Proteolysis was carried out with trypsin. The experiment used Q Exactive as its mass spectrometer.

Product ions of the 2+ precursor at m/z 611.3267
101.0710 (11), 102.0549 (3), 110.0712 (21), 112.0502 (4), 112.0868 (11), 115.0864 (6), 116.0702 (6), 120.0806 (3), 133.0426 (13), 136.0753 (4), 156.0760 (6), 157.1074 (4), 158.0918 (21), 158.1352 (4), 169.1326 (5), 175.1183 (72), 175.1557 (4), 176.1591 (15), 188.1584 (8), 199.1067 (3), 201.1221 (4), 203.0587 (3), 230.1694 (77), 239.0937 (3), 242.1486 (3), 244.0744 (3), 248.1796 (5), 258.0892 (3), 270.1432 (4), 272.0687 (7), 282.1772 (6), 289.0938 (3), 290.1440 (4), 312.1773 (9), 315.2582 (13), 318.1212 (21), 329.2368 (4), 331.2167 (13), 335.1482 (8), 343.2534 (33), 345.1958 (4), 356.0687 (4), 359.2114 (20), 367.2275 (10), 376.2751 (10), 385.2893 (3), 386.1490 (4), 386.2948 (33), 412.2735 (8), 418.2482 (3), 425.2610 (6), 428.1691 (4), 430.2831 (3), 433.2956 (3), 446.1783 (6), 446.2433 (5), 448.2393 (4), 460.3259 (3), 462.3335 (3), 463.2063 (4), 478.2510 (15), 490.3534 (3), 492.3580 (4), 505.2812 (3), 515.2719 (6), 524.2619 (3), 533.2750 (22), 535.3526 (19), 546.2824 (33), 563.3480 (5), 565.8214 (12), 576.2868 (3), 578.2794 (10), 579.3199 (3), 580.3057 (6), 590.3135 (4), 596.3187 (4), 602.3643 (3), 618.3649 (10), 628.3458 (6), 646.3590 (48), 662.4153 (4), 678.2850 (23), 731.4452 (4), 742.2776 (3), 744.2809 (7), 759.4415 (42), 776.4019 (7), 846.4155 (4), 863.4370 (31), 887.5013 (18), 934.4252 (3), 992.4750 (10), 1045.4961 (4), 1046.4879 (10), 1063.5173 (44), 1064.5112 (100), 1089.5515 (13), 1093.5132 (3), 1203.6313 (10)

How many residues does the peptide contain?
8 amino acid residues.

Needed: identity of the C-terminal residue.
Residue: arginine (R).

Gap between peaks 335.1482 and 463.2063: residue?
The difference is 128.0581, which corresponds to glutamine (Q), residue mass 128.0586.

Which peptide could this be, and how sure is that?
{"[TMT6plex]-ESSLLQC[Carbamidomethyl]R": "secure"}

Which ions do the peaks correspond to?
imm(Q) 101.0710 | imm(E) 102.0549 | imm(R-17) 112.0868 | imm(C(cam)) 133.0426 | y1-18 157.1074 | y1-17 158.0918 | y1 175.1183 | whole tag 230.1694 | y2-17 318.1212 | a1 331.2167 | y2 335.1482 | b1 359.2114 | a2 418.2482 | y3-17 446.1783 | b2 446.2433 | y3 463.2063 | a3 505.2812 | b3 533.2750 | y4 576.2868 | a4 618.3649 | b4-18 628.3458 | b4 646.3590 | a5 731.4452 | b5 759.4415 | y6 776.4019 | y7-17 846.4155 | y7 863.4370 | b6 887.5013

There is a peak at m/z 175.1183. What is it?
Assignment for m/z 175.1183: y1, i.e. the last residue (R), charge 1+.